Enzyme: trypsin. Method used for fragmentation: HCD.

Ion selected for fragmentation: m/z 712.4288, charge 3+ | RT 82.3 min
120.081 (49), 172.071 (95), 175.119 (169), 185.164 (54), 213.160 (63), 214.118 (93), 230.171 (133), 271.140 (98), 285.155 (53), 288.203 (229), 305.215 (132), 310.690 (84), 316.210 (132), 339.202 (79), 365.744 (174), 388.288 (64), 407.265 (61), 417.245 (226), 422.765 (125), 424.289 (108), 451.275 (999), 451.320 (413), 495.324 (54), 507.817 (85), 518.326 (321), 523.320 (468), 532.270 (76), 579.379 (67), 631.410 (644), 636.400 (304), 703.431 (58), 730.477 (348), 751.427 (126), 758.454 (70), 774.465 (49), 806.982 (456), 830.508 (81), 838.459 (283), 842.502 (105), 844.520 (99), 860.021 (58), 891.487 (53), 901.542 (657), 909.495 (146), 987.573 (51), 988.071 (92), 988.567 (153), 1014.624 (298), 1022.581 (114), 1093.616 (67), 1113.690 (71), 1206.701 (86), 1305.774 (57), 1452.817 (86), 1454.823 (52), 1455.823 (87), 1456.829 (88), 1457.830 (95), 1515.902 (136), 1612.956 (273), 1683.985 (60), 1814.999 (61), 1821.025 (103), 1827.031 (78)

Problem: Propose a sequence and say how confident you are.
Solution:
#1 (+304.21)-FAPPLVIK(+304.21)EDELR, secure

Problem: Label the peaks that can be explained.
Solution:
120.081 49 immonium F
172.071 95 unknown
175.119 169 y1
185.164 54 unknown
213.160 63 unknown
214.118 93 unknown
230.171 133 unknown
271.140 98 unknown
285.155 53 unknown
288.203 229 y2
305.215 132 intact tag
310.690 84 unknown
316.210 132 unknown
339.202 79 unknown
365.744 174 unknown
388.288 64 unknown
407.265 61 int(PPLV)
417.245 226 y3
422.765 125 unknown
424.289 108 a1
451.275 999 unknown
451.320 413 unknown
495.324 54 a2
507.817 85 unknown
518.326 321 unknown
523.320 468 b2
532.270 76 y4
579.379 67 unknown
631.410 644 unknown
636.400 304 unknown
703.431 58 unknown
730.477 348 unknown
751.427 126 unknown
758.454 70 y10++
774.465 49 unknown
806.982 456 y11++
830.508 81 b5
838.459 283 unknown
842.502 105 y12++
844.520 99 unknown
860.021 58 b10++
891.487 53 unknown
901.542 657 unknown
909.495 146 unknown
987.573 51 unknown
988.071 92 unknown
988.567 153 unknown
1014.624 298 unknown
1022.581 114 unknown
1093.616 67 y6
1113.690 71 unknown
1206.701 86 y7
1305.774 57 y8
1452.817 86 unknown
1454.823 52 unknown
1455.823 87 unknown
1456.829 88 unknown
1457.830 95 unknown
1515.902 136 y10
1612.956 273 y11
1683.985 60 y12
1814.999 61 unknown
1821.025 103 unknown
1827.031 78 unknown
Further peaks fit a co-eluting peptide: (+304.21)-NVIVNGLVLASDGQK(+304.21)/3 at m/z 712.43, with y1 at 451.32; b2 at 518.33; y2 at 579.38; b3 at 631.41; y3 at 636.40; b4 at 730.48; y4 at 751.43; y5 at 838.46; b5 at 844.52; b6 at 901.54; y6 at 909.50; b7 at 1014.62; y7 at 1022.58; b8 at 1113.69